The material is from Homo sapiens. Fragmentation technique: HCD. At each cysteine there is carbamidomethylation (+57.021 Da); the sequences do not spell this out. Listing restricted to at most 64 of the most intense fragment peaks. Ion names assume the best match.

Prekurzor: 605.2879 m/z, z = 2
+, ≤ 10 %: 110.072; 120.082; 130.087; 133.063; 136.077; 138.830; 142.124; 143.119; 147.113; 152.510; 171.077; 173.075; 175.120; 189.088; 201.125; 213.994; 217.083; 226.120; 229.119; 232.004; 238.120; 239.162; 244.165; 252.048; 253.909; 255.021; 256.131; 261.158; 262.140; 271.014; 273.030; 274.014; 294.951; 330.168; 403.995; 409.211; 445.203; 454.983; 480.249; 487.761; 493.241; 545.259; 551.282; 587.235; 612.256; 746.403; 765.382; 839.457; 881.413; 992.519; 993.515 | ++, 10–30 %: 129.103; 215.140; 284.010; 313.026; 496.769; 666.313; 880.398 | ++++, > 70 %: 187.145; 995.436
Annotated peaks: 120.082 is imm. F; 129.103 is y1-H2O; 130.087 is y1-NH3; 147.113 is y1; 187.145 is a2; 201.125 is LD-CO internal; 215.140 is b2; 229.119 is LD internal; 262.140 is y2; 330.168 is b3; 409.211 is y3; 480.249 is y4; 551.282 is y5; 666.313 is y6; 765.382 is y7; 995.436 is y9
First choice: TLDDVDAAFDK
Est. probability: 0.99
Alternative assignments: n/a
Modifications: none | Theoretical neutral mass: 1208.5561 Da | Cleavages seen: 9 of 10 | Source protein: Cleavage and polyadenylation specificity factor subunit 2 (CPSF2, Q9P2I0) | Organism: Homo sapiens | Observed mass: 1208.561 Da | Residues whose order the peaks leave open: T1-L2